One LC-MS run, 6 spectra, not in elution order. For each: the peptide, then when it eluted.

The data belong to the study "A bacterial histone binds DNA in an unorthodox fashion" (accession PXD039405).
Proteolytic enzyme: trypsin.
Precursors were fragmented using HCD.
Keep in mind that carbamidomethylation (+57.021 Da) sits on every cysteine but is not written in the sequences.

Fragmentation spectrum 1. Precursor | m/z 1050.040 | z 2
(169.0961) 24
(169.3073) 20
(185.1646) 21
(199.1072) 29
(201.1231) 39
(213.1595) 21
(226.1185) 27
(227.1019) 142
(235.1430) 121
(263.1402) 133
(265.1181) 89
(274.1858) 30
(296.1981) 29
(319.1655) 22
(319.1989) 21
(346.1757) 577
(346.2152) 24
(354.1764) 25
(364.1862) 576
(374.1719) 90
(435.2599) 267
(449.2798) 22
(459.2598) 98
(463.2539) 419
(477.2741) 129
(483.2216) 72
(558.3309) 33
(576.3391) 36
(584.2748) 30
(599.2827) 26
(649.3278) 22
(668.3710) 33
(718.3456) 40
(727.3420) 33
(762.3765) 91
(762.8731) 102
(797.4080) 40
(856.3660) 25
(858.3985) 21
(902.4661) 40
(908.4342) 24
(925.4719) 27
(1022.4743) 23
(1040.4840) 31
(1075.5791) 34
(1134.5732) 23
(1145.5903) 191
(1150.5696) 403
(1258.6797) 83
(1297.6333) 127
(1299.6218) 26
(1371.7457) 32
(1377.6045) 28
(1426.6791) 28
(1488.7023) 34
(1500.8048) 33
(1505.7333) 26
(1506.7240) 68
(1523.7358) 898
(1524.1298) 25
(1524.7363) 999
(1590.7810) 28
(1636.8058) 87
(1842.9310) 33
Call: VTYVIPEFPQQETTFTAK [99%]
Fragment assignments:
(169.0961) 24 = ?
(169.3073) 20 = ?
(185.1646) 21 = internal VI-CO
(199.1072) 29 = internal PE-CO
(201.1231) 39 = b2
(213.1595) 21 = internal VI
(226.1185) 27 = internal PQ
(227.1019) 142 = internal PE
(235.1430) 121 = internal YV-CO
(263.1402) 133 = internal YV
(265.1181) 89 = internal TY
(274.1858) 30 = ?
(296.1981) 29 = ?
(319.1655) 22 = ?
(319.1989) 21 = y3
(346.1757) 577 = b3-H2O
(346.2152) 24 = ?
(354.1764) 25 = internal PQQ
(364.1862) 576 = b3
(374.1719) 90 = internal PEF
(435.2599) 267 = a4
(449.2798) 22 = ?
(459.2598) 98 = ?
(463.2539) 419 = b4
(477.2741) 129 = ?
(483.2216) 72 = internal PQQE
(558.3309) 33 = b5-H2O
(576.3391) 36 = b5
(584.2748) 30 = ?
(599.2827) 26 = internal PEFPQ
(649.3278) 22 = y11++
(668.3710) 33 = y6
(718.3456) 40 = ?
(727.3420) 33 = internal PEFPQQ
(762.3765) 91 = y13++
(762.8731) 102 = y13++ M+1
(797.4080) 40 = y7
(856.3660) 25 = ?
(858.3985) 21 = ?
(902.4661) 40 = ?
(908.4342) 24 = y8-NH3
(925.4719) 27 = y8
(1022.4743) 23 = ?
(1040.4840) 31 = ?
(1075.5791) 34 = ?
(1134.5732) 23 = ?
(1145.5903) 191 = ?
(1150.5696) 403 = y10
(1258.6797) 83 = ?
(1297.6333) 127 = y11
(1299.6218) 26 = ?
(1371.7457) 32 = ?
(1377.6045) 28 = ?
(1426.6791) 28 = y12
(1488.7023) 34 = ?
(1500.8048) 33 = ?
(1505.7333) 26 = y13-H2O
(1506.7240) 68 = y13-NH3
(1523.7358) 898 = y13
(1524.1298) 25 = ?
(1524.7363) 999 = y13 M+1
(1590.7810) 28 = ?
(1636.8058) 87 = y14
(1842.9310) 33 = ?
Retention time: 123.5 min

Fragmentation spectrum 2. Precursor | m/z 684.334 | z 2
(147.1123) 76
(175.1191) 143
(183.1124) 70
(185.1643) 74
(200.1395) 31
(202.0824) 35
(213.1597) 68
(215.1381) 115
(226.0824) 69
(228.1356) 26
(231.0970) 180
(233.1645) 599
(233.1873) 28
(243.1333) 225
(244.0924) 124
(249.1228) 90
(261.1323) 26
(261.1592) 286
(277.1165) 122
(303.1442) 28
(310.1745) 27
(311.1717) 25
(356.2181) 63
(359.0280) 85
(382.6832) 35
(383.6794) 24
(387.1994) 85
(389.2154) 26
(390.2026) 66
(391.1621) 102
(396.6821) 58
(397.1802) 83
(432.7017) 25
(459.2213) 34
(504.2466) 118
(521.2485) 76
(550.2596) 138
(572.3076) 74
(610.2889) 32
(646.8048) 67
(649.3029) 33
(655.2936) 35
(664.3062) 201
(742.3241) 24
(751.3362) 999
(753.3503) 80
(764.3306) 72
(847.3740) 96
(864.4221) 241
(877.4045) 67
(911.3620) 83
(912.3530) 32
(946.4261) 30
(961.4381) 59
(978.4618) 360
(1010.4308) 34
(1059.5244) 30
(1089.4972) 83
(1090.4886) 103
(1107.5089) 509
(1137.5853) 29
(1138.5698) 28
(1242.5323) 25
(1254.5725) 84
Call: LFENISNYRPD [99%]
Fragment assignments:
(147.1123) 76 = ?
(175.1191) 143 = ?
(183.1124) 70 = ?
(185.1643) 74 = ?
(200.1395) 31 = internal NI-CO
(202.0824) 35 = internal SN
(213.1597) 68 = ?
(215.1381) 115 = ?
(226.0824) 69 = internal EN-H2O
(228.1356) 26 = internal NI
(231.0970) 180 = y2
(233.1645) 599 = a2
(233.1873) 28 = ?
(243.1333) 225 = ?
(244.0924) 124 = internal EN
(249.1228) 90 = internal FE-CO
(261.1323) 26 = ?
(261.1592) 286 = b2
(277.1165) 122 = internal FE
(303.1442) 28 = ?
(310.1745) 27 = ?
(311.1717) 25 = ?
(356.2181) 63 = ?
(359.0280) 85 = ?
(382.6832) 35 = ?
(383.6794) 24 = ?
(387.1994) 85 = y3
(389.2154) 26 = ?
(390.2026) 66 = b3
(391.1621) 102 = internal FEN
(396.6821) 58 = ?
(397.1802) 83 = ?
(432.7017) 25 = ?
(459.2213) 34 = ?
(504.2466) 118 = b4
(521.2485) 76 = internal SNYR
(550.2596) 138 = y4
(572.3076) 74 = ?
(610.2889) 32 = ?
(646.8048) 67 = ?
(649.3029) 33 = ?
(655.2936) 35 = ?
(664.3062) 201 = y5
(742.3241) 24 = ?
(751.3362) 999 = y6
(753.3503) 80 = ?
(764.3306) 72 = ?
(847.3740) 96 = ?
(864.4221) 241 = y7
(877.4045) 67 = ?
(911.3620) 83 = ?
(912.3530) 32 = ?
(946.4261) 30 = ?
(961.4381) 59 = y8-NH3
(978.4618) 360 = y8
(1010.4308) 34 = ?
(1059.5244) 30 = ?
(1089.4972) 83 = y9-H2O
(1090.4886) 103 = y9-NH3
(1107.5089) 509 = y9
(1137.5853) 29 = b9
(1138.5698) 28 = ?
(1242.5323) 25 = ?
(1254.5725) 84 = y10
Retention time: 104.3 min

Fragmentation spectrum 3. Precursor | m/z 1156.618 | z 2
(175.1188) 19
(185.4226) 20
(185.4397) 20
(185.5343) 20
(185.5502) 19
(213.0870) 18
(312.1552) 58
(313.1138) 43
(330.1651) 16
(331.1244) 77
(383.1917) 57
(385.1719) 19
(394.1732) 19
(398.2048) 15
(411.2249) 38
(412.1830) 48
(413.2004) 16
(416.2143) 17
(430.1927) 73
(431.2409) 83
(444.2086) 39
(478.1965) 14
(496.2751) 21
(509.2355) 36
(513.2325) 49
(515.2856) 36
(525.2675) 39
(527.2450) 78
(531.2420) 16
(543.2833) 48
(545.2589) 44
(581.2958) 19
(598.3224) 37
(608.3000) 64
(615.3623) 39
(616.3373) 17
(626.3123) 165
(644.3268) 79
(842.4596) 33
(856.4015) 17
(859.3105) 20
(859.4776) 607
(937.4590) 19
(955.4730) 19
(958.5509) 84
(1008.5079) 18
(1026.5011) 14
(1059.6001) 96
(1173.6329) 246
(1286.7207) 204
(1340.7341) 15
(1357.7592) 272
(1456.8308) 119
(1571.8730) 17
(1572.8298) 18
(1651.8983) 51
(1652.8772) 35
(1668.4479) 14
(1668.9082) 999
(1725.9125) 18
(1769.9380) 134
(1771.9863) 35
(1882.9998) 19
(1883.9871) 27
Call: VGGTDLTPDVAINTVPFAINAAR [99%]
Fragment assignments:
(175.1188) 19 = y1
(185.4226) 20 = ?
(185.4397) 20 = ?
(185.5343) 20 = ?
(185.5502) 19 = ?
(213.0870) 18 = internal PD
(312.1552) 58 = internal PDV
(313.1138) 43 = ?
(330.1651) 16 = internal TDL
(331.1244) 77 = internal GGTD
(383.1917) 57 = internal PDVA
(385.1719) 19 = ?
(394.1732) 19 = ?
(398.2048) 15 = ?
(411.2249) 38 = ?
(412.1830) 48 = b5-H2O
(413.2004) 16 = internal TPDV
(416.2143) 17 = ?
(430.1927) 73 = b5
(431.2409) 83 = y4
(444.2086) 39 = ?
(478.1965) 14 = ?
(496.2751) 21 = internal PDVAI
(509.2355) 36 = ?
(513.2325) 49 = ?
(515.2856) 36 = a6
(525.2675) 39 = b6-H2O
(527.2450) 78 = ?
(531.2420) 16 = ?
(543.2833) 48 = b6
(545.2589) 44 = ?
(581.2958) 19 = ?
(598.3224) 37 = y6-NH3
(608.3000) 64 = ?
(615.3623) 39 = y6
(616.3373) 17 = ?
(626.3123) 165 = b7-H2O
(644.3268) 79 = b7
(842.4596) 33 = y8-NH3
(856.4015) 17 = b9
(859.3105) 20 = ?
(859.4776) 607 = y8
(937.4590) 19 = b10-H2O
(955.4730) 19 = b10
(958.5509) 84 = y9
(1008.5079) 18 = b11-H2O
(1026.5011) 14 = b11
(1059.6001) 96 = y10
(1173.6329) 246 = y11
(1286.7207) 204 = y12
(1340.7341) 15 = y13-NH3
(1357.7592) 272 = y13
(1456.8308) 119 = y14
(1571.8730) 17 = y15
(1572.8298) 18 = ?
(1651.8983) 51 = y16-NH3
(1652.8772) 35 = ?
(1668.4479) 14 = ?
(1668.9082) 999 = y16
(1725.9125) 18 = ?
(1769.9380) 134 = y17
(1771.9863) 35 = ?
(1882.9998) 19 = ?
(1883.9871) 27 = ?
Retention time: 130.7 min

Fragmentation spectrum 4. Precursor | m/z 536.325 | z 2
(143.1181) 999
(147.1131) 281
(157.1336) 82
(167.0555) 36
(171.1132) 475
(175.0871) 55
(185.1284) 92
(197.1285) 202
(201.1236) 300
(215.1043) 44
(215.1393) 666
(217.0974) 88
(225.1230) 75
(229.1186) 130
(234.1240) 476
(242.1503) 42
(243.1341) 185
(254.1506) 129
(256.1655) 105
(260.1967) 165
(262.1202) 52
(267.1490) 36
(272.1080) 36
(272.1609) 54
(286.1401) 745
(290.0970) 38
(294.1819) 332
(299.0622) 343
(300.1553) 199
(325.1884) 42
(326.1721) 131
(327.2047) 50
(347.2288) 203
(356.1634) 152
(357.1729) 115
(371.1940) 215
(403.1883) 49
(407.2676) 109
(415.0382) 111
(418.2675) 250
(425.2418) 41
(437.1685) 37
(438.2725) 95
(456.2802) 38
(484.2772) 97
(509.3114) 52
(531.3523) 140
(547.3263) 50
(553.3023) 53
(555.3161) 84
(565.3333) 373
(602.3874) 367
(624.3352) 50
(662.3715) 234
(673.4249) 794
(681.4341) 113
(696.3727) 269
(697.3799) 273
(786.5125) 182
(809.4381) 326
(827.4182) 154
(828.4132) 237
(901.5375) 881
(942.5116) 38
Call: AVDIAALASLK [99%]
Fragment assignments:
(143.1181) 999 = a2
(147.1131) 281 = y1
(157.1336) 82 = internal IA-CO
(167.0555) 36 = ?
(171.1132) 475 = b2
(175.0871) 55 = ?
(185.1284) 92 = internal IA
(197.1285) 202 = ?
(201.1236) 300 = internal SL
(215.1043) 44 = internal VD
(215.1393) 666 = ?
(217.0974) 88 = ?
(225.1230) 75 = ?
(229.1186) 130 = internal DI
(234.1240) 476 = ?
(242.1503) 42 = ?
(243.1341) 185 = ?
(254.1506) 129 = internal LAS-H2O
(256.1655) 105 = internal IAA
(260.1967) 165 = y2
(262.1202) 52 = ?
(267.1490) 36 = ?
(272.1080) 36 = ?
(272.1609) 54 = internal LAS
(286.1401) 745 = b3
(290.0970) 38 = ?
(294.1819) 332 = ?
(299.0622) 343 = ?
(300.1553) 199 = internal DIA
(325.1884) 42 = ?
(326.1721) 131 = ?
(327.2047) 50 = internal AALA
(347.2288) 203 = y3
(356.1634) 152 = ?
(357.1729) 115 = ?
(371.1940) 215 = internal DIAA
(403.1883) 49 = ?
(407.2676) 109 = ?
(415.0382) 111 = ?
(418.2675) 250 = y4
(425.2418) 41 = ?
(437.1685) 37 = ?
(438.2725) 95 = ?
(456.2802) 38 = ?
(484.2772) 97 = ?
(509.3114) 52 = ?
(531.3523) 140 = y5
(547.3263) 50 = ?
(553.3023) 53 = ?
(555.3161) 84 = ?
(565.3333) 373 = ?
(602.3874) 367 = y6
(624.3352) 50 = ?
(662.3715) 234 = ?
(673.4249) 794 = y7
(681.4341) 113 = ?
(696.3727) 269 = ?
(697.3799) 273 = ?
(786.5125) 182 = y8
(809.4381) 326 = ?
(827.4182) 154 = ?
(828.4132) 237 = ?
(901.5375) 881 = y9
(942.5116) 38 = ?
Apparently also in the isolation window: ELMMGTIFK [z=2] - b2 = 243.13 | y2 = 294.18 | y3 = 407.27 | y5 = 565.33 | y6 = 696.37 | y7 = 827.42
Retention time: 118.2 min

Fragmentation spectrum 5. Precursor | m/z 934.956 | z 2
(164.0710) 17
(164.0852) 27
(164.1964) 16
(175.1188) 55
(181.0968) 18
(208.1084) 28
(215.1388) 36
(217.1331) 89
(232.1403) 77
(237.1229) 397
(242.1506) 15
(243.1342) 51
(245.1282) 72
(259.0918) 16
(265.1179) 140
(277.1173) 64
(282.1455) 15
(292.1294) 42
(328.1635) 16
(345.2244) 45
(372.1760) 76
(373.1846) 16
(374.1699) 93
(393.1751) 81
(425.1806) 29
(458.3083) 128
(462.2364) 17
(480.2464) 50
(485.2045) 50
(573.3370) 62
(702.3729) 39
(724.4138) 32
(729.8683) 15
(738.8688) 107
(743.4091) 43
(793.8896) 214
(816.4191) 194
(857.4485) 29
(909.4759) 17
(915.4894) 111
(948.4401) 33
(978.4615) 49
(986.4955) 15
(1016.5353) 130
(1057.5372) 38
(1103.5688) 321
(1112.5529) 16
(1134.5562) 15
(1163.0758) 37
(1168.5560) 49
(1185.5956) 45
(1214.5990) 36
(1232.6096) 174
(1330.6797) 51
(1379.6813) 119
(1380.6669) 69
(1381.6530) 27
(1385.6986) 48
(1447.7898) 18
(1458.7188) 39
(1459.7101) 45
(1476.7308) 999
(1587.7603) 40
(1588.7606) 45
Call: TYQPFESTVNEDLLGR [99%]
Fragment assignments:
(164.0710) 17 = ?
(164.0852) 27 = ?
(164.1964) 16 = ?
(175.1188) 55 = y1
(181.0968) 18 = ?
(208.1084) 28 = ?
(215.1388) 36 = ?
(217.1331) 89 = internal PF-CO
(232.1403) 77 = y2
(237.1229) 397 = a2
(242.1506) 15 = ?
(243.1342) 51 = ?
(245.1282) 72 = internal PF
(259.0918) 16 = ?
(265.1179) 140 = b2
(277.1173) 64 = internal FE
(282.1455) 15 = ?
(292.1294) 42 = internal YQ
(328.1635) 16 = ?
(345.2244) 45 = y3
(372.1760) 76 = ?
(373.1846) 16 = internal QPF
(374.1699) 93 = internal PFE
(393.1751) 81 = b3
(425.1806) 29 = ?
(458.3083) 128 = y4
(462.2364) 17 = ?
(480.2464) 50 = ?
(485.2045) 50 = ?
(573.3370) 62 = y5
(702.3729) 39 = y6
(724.4138) 32 = ?
(729.8683) 15 = y13-H2O++
(738.8688) 107 = y13++
(743.4091) 43 = ?
(793.8896) 214 = y14-H2O++
(816.4191) 194 = y7
(857.4485) 29 = ?
(909.4759) 17 = ?
(915.4894) 111 = y8
(948.4401) 33 = ?
(978.4615) 49 = ?
(986.4955) 15 = ?
(1016.5353) 130 = y9
(1057.5372) 38 = ?
(1103.5688) 321 = y10
(1112.5529) 16 = ?
(1134.5562) 15 = ?
(1163.0758) 37 = ?
(1168.5560) 49 = ?
(1185.5956) 45 = ?
(1214.5990) 36 = y11-H2O
(1232.6096) 174 = y11
(1330.6797) 51 = ?
(1379.6813) 119 = y12
(1380.6669) 69 = ?
(1381.6530) 27 = ?
(1385.6986) 48 = ?
(1447.7898) 18 = ?
(1458.7188) 39 = y13-H2O
(1459.7101) 45 = y13-NH3
(1476.7308) 999 = y13
(1587.7603) 40 = y14-NH3
(1588.7606) 45 = y14-NH3 M+1
Retention time: 121.2 min

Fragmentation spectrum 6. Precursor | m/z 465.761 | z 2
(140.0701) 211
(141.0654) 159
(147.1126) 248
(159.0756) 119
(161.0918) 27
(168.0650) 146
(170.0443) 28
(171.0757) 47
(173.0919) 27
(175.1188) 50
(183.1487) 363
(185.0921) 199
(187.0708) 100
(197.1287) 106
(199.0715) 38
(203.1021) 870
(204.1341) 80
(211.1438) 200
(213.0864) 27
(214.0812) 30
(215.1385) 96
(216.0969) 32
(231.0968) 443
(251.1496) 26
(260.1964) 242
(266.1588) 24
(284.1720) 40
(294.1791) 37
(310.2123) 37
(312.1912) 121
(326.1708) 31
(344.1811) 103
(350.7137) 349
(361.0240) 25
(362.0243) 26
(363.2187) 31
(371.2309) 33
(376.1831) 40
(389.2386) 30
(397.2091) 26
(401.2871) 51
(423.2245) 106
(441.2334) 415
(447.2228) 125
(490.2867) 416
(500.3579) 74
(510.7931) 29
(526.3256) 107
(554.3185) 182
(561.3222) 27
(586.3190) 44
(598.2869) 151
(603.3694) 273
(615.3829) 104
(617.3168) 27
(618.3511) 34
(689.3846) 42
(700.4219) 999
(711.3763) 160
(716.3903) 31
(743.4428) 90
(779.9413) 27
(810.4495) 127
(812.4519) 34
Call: TEPLTEIK [99%]
Fragment assignments:
(140.0701) 211 = ?
(141.0654) 159 = ?
(147.1126) 248 = y1
(159.0756) 119 = ?
(161.0918) 27 = ?
(168.0650) 146 = ?
(170.0443) 28 = ?
(171.0757) 47 = ?
(173.0919) 27 = ?
(175.1188) 50 = ?
(183.1487) 363 = internal PL-CO
(185.0921) 199 = ?
(187.0708) 100 = ?
(197.1287) 106 = internal LT-H2O
(199.0715) 38 = ?
(203.1021) 870 = a2
(204.1341) 80 = ?
(211.1438) 200 = internal PL
(213.0864) 27 = b2-H2O
(214.0812) 30 = ?
(215.1385) 96 = internal LT
(216.0969) 32 = ?
(231.0968) 443 = b2
(251.1496) 26 = ?
(260.1964) 242 = y2
(266.1588) 24 = ?
(284.1720) 40 = ?
(294.1791) 37 = internal PLT-H2O
(310.2123) 37 = ?
(312.1912) 121 = internal PLT
(326.1708) 31 = internal LTE-H2O
(344.1811) 103 = internal LTE
(350.7137) 349 = y6++
(361.0240) 25 = ?
(362.0243) 26 = ?
(363.2187) 31 = ?
(371.2309) 33 = y3-H2O
(376.1831) 40 = ?
(389.2386) 30 = y3
(397.2091) 26 = ?
(401.2871) 51 = ?
(423.2245) 106 = b4-H2O
(441.2334) 415 = b4
(447.2228) 125 = ?
(490.2867) 416 = y4
(500.3579) 74 = ?
(510.7931) 29 = ?
(526.3256) 107 = ?
(554.3185) 182 = internal PLTEI
(561.3222) 27 = ?
(586.3190) 44 = ?
(598.2869) 151 = ?
(603.3694) 273 = y5
(615.3829) 104 = ?
(617.3168) 27 = ?
(618.3511) 34 = ?
(689.3846) 42 = ?
(700.4219) 999 = y6
(711.3763) 160 = ?
(716.3903) 31 = ?
(743.4428) 90 = ?
(779.9413) 27 = ?
(810.4495) 127 = ?
(812.4519) 34 = ?
Retention time: 61.6 min